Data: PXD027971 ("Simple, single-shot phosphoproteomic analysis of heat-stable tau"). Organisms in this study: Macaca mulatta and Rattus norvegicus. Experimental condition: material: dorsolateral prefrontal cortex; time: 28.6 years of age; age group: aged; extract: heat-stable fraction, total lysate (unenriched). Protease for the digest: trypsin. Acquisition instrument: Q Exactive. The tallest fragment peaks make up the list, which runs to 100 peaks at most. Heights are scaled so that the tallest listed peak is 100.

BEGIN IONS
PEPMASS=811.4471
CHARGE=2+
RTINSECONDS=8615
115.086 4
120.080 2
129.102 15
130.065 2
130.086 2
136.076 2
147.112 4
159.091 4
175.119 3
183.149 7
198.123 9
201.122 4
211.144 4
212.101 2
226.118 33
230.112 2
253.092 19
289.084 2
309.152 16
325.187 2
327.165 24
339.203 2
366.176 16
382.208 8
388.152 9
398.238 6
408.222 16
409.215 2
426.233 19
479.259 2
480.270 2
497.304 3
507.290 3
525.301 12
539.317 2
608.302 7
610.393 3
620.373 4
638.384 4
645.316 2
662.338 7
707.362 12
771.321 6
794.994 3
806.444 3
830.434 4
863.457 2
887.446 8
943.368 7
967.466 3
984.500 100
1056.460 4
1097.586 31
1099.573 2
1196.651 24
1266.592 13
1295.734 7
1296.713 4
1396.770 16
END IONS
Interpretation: PQTVVLPGPAPWGFR [0.99]
Modified residues: none; Monoisotopic mass: 1620.8776 Da; Mass error: +1.2 ppm; Intensity explained: 69%; Cleavages seen: 9 of 14; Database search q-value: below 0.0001; Taxon: Macaca mulatta; Residues whose order the peaks leave open: P1-Q2, P9-A10, P11-F14
Annotated peaks:
* 120.080 = imm(F)
* 159.091 = imm(W)
* 175.119 = y1
* 183.149 = LP-CO internal
* 198.123 = a2
* 201.122 = TV internal
* 211.144 = LP internal
* 212.101 = QT-H2O internal
* 226.118 = b2
* 230.112 = QT internal
* 309.152 = b3-H2O
* 327.165 = b3
* 398.238 = a4
* 408.222 = b4-H2O
* 426.233 = b4
* 497.304 = a5
* 507.290 = b5-H2O
* 525.301 = b5
* 610.393 = a6
* 620.373 = b6-H2O
* 638.384 = b6
* 645.316 = y5-NH3
* 662.338 = y5
* 830.434 = y7
* 887.446 = y8
* 967.466 = y9-NH3
* 984.500 = y9
* 1097.586 = y10
* 1196.651 = y11
* 1396.770 = y13
Probable co-eluting peptide: DHIIEVVGSSMPLIGDHQDEDK/3 at m/z 812.06, with y1 147.112, b2 253.092, b3 366.176, b4 479.259, b5 608.302, y6 771.321, b8 863.457, y8 943.368, y9 1056.460, y11 1266.592